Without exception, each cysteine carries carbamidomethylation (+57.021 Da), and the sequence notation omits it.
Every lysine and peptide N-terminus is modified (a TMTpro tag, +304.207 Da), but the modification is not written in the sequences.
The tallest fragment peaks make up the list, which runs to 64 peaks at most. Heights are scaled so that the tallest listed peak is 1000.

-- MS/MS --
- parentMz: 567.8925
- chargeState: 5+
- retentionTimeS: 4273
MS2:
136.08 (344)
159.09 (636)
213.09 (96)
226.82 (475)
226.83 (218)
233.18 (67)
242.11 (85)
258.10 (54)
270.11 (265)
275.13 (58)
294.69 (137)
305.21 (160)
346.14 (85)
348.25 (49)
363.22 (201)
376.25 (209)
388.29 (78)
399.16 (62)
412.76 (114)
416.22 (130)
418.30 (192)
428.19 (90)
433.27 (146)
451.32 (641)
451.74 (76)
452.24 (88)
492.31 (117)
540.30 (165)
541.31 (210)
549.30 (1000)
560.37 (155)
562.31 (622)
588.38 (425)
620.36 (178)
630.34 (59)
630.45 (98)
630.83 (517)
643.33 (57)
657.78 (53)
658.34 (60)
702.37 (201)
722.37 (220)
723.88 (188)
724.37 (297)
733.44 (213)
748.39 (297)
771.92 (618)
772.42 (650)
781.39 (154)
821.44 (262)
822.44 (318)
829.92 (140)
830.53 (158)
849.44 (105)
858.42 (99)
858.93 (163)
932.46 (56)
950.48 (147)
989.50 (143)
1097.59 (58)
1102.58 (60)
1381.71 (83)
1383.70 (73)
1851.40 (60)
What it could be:
  AGEWTASIGPDWYGTDVHHK (high, 99%)
Modifications: only the fixed ones; Elemental formula: C117[13C]14H189N29[15N]4O37; Calculated monoisotopic mass: 2834.4273 Da; Share of listed intensity explained: 59%; Backbone bonds with an ion: 15 of 19; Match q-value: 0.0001; Residues whose order the peaks leave open: A6-I8, G14-D16
Ion assignments: 451.32 y1; 588.38 y2; 294.69 y2²⁺; 363.22 y3²⁺; 412.76 y4²⁺; 1097.59 y7; 549.30 y7²⁺; 630.83 y8²⁺; 723.88 y9²⁺; 781.39 y10²⁺; 829.92 y11²⁺; 858.42 y12²⁺; 376.25 b1; 433.27 b2; 562.31 b3; 748.39 b4; 849.44 b5; 540.30 y7-H2O²⁺; 989.50 b7-H2O; 1102.58 b8-H2O; 348.25 a1; 821.44 a5; 213.09 int(PD); 270.11 int(GPD); 275.13 int(HH); 399.16 int(PDW); 136.08 immonium Y; 159.09 immonium W; 305.21 cleaved tag; 724.37 y9²⁺+i; 858.93 y12²⁺+i

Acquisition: The digestion used trypsin. Measurements were performed with Orbitrap Fusion Lumos as the instrument.